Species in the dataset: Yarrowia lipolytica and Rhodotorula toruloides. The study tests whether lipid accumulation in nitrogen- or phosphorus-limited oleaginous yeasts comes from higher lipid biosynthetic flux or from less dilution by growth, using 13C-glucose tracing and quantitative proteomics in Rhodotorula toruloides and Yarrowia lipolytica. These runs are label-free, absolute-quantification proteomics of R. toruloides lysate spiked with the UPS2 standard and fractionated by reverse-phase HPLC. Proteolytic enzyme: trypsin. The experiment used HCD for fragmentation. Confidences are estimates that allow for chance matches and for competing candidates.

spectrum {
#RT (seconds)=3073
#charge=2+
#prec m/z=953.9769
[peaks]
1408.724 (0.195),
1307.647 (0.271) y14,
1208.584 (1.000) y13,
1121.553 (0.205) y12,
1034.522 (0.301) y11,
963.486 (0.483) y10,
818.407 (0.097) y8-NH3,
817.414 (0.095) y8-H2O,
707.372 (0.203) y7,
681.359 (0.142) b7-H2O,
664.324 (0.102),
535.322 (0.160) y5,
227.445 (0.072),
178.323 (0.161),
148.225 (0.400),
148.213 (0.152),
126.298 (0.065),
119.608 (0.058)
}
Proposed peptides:
1. AAINETVSSAGAQGDAFVAK [90%]
Modifications: none
Elemental formula: C81H131N23O30
Calculated monoisotopic mass: 1905.9432 Da
Precursor mass error: -2.1 ppm
Share of listed intensity explained: 71%
Backbone bonds with an ion: 7 of 19
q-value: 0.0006